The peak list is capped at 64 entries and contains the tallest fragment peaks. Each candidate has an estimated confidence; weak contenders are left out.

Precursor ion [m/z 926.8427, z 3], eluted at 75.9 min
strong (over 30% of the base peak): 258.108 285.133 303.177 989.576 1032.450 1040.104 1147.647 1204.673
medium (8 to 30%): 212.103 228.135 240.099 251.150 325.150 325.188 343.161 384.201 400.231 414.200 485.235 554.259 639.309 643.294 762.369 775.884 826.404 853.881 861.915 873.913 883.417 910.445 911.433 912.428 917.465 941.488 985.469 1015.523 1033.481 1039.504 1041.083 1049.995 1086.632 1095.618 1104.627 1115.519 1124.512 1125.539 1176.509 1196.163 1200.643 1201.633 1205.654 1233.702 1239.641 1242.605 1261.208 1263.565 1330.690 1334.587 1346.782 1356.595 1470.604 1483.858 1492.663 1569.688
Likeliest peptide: EQINSQTPGNLLHLFFTNVRPPKK
Confidence: 0.90
Alternative assignments: none in contention
Molecular formula: C126H200N36O35
Monoisotopic mass: 2777.4977 Da
Precursor mass error: +3.1 ppm
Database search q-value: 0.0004
Organism: Mus musculus
Measured neutral mass: 2777.506 Da
Marked peaks: 989.58 y17++; 258.11 b2+; 1204.67 y21++; 1147.65 y20++; 1040.10 y18++; 1261.21 y22++; 240.10 b2-H2O+; 1233.70 y10+; 414.20 int SQTP; 1095.62 y19-NH3++; 1483.86 y12+; 1086.63 y9+; 1346.78 y11+; 1196.16 y21-NH3++; 485.24 b4+; 554.26 b5-H2O+

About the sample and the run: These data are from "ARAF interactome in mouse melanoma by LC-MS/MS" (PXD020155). Sample organism: Mus musculus. Sample conditions: strain: NRAS-mutated mouse melanoma cells; material: cultured melanoma cells; medium: HAM F-12 with 10% fetal bovine serum; extract: anti-ARAF immunoprecipitation, on-bead tryptic digest. Protein digestion was performed with trypsin. Instrument: Q Exactive HF-X, HCD.